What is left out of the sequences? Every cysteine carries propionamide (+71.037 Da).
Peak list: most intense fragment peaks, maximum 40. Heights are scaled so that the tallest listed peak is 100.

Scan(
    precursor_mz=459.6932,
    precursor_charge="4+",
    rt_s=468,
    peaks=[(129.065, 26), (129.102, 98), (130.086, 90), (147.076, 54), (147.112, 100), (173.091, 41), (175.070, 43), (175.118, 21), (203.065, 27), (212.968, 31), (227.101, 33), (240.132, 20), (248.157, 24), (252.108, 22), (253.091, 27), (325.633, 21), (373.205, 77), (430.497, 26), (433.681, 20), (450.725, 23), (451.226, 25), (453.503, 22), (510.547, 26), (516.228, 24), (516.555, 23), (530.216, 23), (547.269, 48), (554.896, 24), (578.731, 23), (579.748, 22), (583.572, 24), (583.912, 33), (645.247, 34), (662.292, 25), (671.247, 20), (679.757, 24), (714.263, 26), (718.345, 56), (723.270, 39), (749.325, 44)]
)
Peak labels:
y1 +K 147.112
y3 +PE 373.205
y5 +SS 547.269
y6 +D 662.292
y7 +S 749.325
y11++ 579.748
y14+++ +HNH 516.228
y16+++ +SD 583.572
b2 +SS 175.070
b12++ 645.247
b12+++ 430.497
y1-H2O 129.102
y1-NH3 130.086
b11-H2O++ 578.731
b13-H2O++ 679.757
b14-H2O++ 723.270
a2 147.076
int(SD) 203.065
int(PE) 227.101
int(HN) 252.108
int(DH) 253.091
Putative peptide: SSDHNHSQGHSDSSPEK
Est. probability: 0.99
Modified residues: none | Chemical formula: C71H106N26O32 | Theoretical neutral mass: 1834.7466 Da | Precursor mass error: -1.6 ppm | Matched intensity: 64% | Cleavages seen: 9 of 16 | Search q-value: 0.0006 | Protein match: Carcinoembryonic antigen-related cell adhesion molecule 1 isoform 3L (CEACAM1, Q6RWT6) | Position in protein: 383-399

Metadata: Biological source: Bos taurus. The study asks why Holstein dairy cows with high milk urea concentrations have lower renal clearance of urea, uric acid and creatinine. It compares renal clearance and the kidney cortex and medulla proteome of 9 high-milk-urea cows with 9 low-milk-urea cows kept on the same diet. The sample: strain: German Holstein; material: kidney cortex and medulla; medium: total mixed ration, 15% crude protein. Enzymatic digestion was performed using trypsin. The instrument in this experiment was Q Exactive HF.